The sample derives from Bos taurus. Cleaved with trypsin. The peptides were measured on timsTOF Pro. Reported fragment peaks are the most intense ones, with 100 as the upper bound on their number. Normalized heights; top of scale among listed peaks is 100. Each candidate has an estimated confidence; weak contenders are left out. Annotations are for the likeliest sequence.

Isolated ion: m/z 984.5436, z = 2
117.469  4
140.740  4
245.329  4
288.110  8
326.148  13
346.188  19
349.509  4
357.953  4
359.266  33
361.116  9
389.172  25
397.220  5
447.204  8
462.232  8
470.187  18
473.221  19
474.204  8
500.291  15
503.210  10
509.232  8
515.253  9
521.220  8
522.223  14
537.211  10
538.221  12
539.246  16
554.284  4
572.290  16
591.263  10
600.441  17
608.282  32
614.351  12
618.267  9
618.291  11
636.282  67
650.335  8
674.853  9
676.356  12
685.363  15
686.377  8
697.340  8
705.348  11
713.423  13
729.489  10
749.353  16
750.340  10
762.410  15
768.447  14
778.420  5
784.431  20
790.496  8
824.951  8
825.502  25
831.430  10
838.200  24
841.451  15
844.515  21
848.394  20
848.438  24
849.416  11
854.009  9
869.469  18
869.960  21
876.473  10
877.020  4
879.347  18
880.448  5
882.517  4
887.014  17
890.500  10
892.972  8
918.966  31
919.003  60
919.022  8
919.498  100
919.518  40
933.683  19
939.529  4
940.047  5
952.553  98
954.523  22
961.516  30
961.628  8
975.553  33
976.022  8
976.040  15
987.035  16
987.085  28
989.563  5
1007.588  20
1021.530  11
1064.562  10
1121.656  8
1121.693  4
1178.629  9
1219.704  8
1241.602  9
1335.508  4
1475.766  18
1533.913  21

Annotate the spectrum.
b17(2+)+i 919.498 | parent-CH4SO(2+) 952.553 | b7 636.282 | b17(2+) 919.003 | y3 359.266 | parent-H2O(2+) 975.553 | b10 961.516 | y14(2+) 825.502 | b9 848.438 | y7 844.515 | b9-CH4SO 784.431 | y8 1007.588 | b16(2+) 869.469 | y5 600.441 | b8 749.353 | parent-NH3(2+) 976.040 | b8-CH4SO 685.363 | b5-CH4SO 326.148 | b6 537.211 | y6 729.489 | b7-H2O 618.267 | y15(2+) 854.009 | y8-H2O 989.563 | y16(2+) 882.517

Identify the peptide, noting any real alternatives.
1. GM(ox)GGAFVLVLYDELKKVI (very strong)